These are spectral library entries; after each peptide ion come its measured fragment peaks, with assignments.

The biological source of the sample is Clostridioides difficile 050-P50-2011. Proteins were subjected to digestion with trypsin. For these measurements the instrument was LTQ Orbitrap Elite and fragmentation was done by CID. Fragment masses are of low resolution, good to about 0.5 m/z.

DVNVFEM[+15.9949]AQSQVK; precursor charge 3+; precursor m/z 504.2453
187.16 68 a2
199.18 39
201.12 47
215.03 58
229.06 59
276.23 43
280.92 45
282.07 51
329.17 63 b3
404.31 53 y7²⁺
413.75 34
426.29 42
428.33 106 b4
430.36 60
441.28 40
451.31 34
459.04 39
460.30 63
461.37 116 y4
462.28 57
468.43 69
469.37 59
470.37 37
472.18 36
474.31 71
475.29 34
476.19 40
477.26 44
482.22 64
483.84 42
486.21 219
487.16 214
488.73 50
489.48 38
490.28 46
492.19 196
493.03 65
495.01 172
495.76 61
533.39 67
542.36 253 y9²⁺
575.53 62
577.83 129
584.44 54
589.39 80 y5
591.76 51
606.03 36
624.46 35
633.42 197 b11²⁺
634.45 44
639.99 86 y11-H2O²⁺
641.69 138
642.40 999
649.02 452 y11²⁺
655.52 44
660.48 61 y6
662.77 36
674.08 45
683.05 90 b12²⁺
691.14 37
698.09 65
704.38 50 b6
707.03 186
851.30 46 b7
Reliability: confident, 99%

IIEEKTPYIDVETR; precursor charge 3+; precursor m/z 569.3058
199.16 54 a2
227.23 50 b2
276.14 66 y2
405.22 100 y3
407.20 58
418.18 26
466.99 27
473.52 32
482.41 29
487.77 44
496.47 48
504.21 130 y4
509.48 33
519.42 409
520.50 45
522.27 28
524.47 26
531.48 28
533.43 46
534.37 29
535.62 31
537.04 45
538.37 33
539.33 39
540.40 40
541.54 36
544.64 74
545.64 42
546.64 49
547.74 49
549.09 25
551.17 237
552.32 101
553.26 34
554.43 83
556.87 65
557.76 55
559.98 155
560.90 157
602.02 30
603.17 42
612.38 37
619.29 274 y5
620.39 74 y5 13C
635.23 57
643.98 26
676.05 92 y11²⁺
707.24 35
712.92 47
714.37 42
722.23 45
731.58 303 y12-H2O²⁺
732.44 179 y6
733.50 35 y6 13C
739.40 27
740.59 999 y12²⁺
741.36 146
762.66 29
797.21 93 y13²⁺
863.25 29
940.47 127
941.57 39
975.53 29
1037.54 25
Reliability: confident, 99%

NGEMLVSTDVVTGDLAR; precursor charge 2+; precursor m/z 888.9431
432.14 68 b4
486.32 617
487.28 361
528.38 91 b5-NH3
530.28 61
531.43 99 y5
545.37 82 b5
569.29 63
597.35 64
599.48 61
613.42 62
627.37 178 b6-NH3
632.46 384 y6
633.44 101 y6 13C
644.36 215 b6
645.36 73 b6 13C
702.35 232
703.43 213
714.41 69
731.48 386 y7
732.50 91 y7 13C
742.42 70
743.35 145
747.44 251
803.66 64 y15²⁺
815.35 107 b8-NH3
830.59 181 y8
831.61 99 y8 13C
834.87 84
843.09 75
846.26 68
850.88 106
853.51 74
858.89 83
864.58 64
870.69 175
871.64 269
877.38 88
945.63 132 y9
946.57 102 y9 13C
947.50 129 b9
972.22 218
973.12 64
1010.60 65
1017.20 70
1028.64 103 y10-H2O or b10-H2O
1046.56 387 y10 or b10
1047.59 158
1097.61 149
1098.73 72
1115.65 126 y11-H2O
1127.67 64 b11-H2O
1133.63 999 y11
1134.65 548 y11 13C
1135.76 151
1145.56 172 b11
1146.65 69 b11 13C
1232.68 470 y12
1233.73 144 y12 13C
1234.85 65
1246.87 78 b12
1345.81 122 y13
1346.82 74 y13 13C
1476.86 115 y14
Reliability: confident, 99%

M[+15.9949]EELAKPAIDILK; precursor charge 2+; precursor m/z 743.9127
359.33 108
406.19 130 b3
557.50 73
558.20 75
571.23 145
572.28 51
590.38 54 b5
591.90 60
606.20 205 y11²⁺
609.19 82
612.13 71
627.74 66
631.20 62
637.02 68
638.48 59
662.41 73
665.63 57
670.23 62
679.05 91
683.09 53
686.08 80
687.42 51
695.09 73
700.21 74
701.43 51
703.25 60
704.10 70
708.28 133
712.16 999
713.03 317
714.89 63
716.58 60
719.50 54
721.93 103
724.08 58
725.64 210
726.57 210
727.50 156
729.50 90
730.53 53
731.97 141
732.98 85
734.40 66
735.23 113 p-H2O²⁺
769.52 260 y7
770.52 126 y7 13C
774.85 95
822.59 94
824.46 51
831.73 86
880.83 130
881.52 95
897.72 176 y8
898.68 100 y8 13C
899.80 56
918.80 82
937.77 300
968.68 87 y9
969.71 116
981.22 108
999.70 52 b9
1081.81 138 y10
1114.59 152 b10
1340.76 62 b12
Reliability: confident, 99%